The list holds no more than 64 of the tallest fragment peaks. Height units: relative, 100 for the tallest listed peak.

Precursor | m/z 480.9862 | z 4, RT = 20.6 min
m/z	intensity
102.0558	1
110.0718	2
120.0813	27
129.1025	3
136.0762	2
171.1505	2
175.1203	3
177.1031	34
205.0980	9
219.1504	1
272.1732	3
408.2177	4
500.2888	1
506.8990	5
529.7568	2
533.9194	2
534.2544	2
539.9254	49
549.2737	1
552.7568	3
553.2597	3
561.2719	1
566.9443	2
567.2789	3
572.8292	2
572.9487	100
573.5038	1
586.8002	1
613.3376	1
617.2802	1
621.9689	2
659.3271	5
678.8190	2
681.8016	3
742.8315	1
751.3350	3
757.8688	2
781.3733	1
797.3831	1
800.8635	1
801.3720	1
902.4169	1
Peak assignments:
  175.1203 y1
  659.3271 y5
  408.2177 y6^2
  552.7568 y8^2
  617.2802 y9^2
  681.8016 y10^2
  506.8990 y11^3
  539.9254 y12^3
  572.9487 y13^3
  621.9689 y14^3
  205.0980 b2
  751.3350 y11-NH3^2
  800.8635 y12-NH3^2
  177.1031 a2
  102.0558 immonium E
  120.0813 immonium F
  553.2597 y8^2 13C
  801.3720 y12-NH3^2 13C
Top candidate: GFVVREEC(+71.04)DRPSNWR
Confidence in the match: 99%
Other possibilities: nothing close
Modifications: propionamide on C8
Elemental formula: C82H125N27O25S
Calculated monoisotopic mass: 1919.9061 Da
Error: +5.0 ppm
Matched intensity: 86%
Bond coverage: 10 of 14
Measured neutral mass: 1919.916 Da
Order not shown by the fragments: C8-D9, P11-W14

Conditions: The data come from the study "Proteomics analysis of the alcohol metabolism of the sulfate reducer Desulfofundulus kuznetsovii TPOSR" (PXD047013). This sample is of Desulfofundulus sp. TPOSR origin. Sample conditions: strain: TPOSR (DSM 110707); genome: GCF_011393055.1; material: cells; treatment: lactate (20 mM) as electron donor; time: mid-exponential phase. Proteins were subjected to digestion with trypsin. The instrument was Orbitrap Exploris 480, and the fragmentation method was HCD.